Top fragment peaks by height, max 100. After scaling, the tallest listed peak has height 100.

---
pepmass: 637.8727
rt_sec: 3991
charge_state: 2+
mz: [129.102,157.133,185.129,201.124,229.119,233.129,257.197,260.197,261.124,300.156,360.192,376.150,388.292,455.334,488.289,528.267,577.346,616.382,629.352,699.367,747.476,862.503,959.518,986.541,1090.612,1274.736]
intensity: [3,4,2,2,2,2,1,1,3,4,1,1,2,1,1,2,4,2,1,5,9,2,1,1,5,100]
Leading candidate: ALDLDPYVKKL
Probability: 99%
Modifications: none
Molecular formula: C60H99N13O17
Precursor error: +2.1 ppm
Intensity explained: 85%
Bond coverage: 6 of 10
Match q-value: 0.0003
Organism: Homo sapiens
Neutral mass: 1273.731 Da
Order not shown by the fragments: A1-L2, P6-V8, K10-L11
Peaks accounted for:
260.197 y2
388.292 y3
747.476 y6
862.503 y7
1090.612 y9
185.129 b2
300.156 b3
528.267 b5
157.133 a2
629.352 p-NH3 2+
1274.736 p
360.192 int(PYV)
376.150 int(DPY)
488.289 int(PYVK)
616.382 int(PYVKK)

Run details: The biological source of the sample is Homo sapiens. The study characterises the HLA class I immunopeptidome of an Ewing sarcoma cell line expressing HLA-A*02:01 to find presented epitopes of the tumour-associated antigen LOXHD1. Cells were analysed before and after interferon gamma exposure, and the eluted peptides were fractionated into pools before LC-MS. Sample details: run type: fraction series; strain: SK-N-MC expressing HLA-A*02:01; material: cells; health: Ewing sarcoma; treatment: untreated; extract: HLA class I peptides (bb7.2 immunoprecipitation); fraction: 5. Enzyme field: none; sample not digested. For these measurements the instrument was Orbitrap Fusion.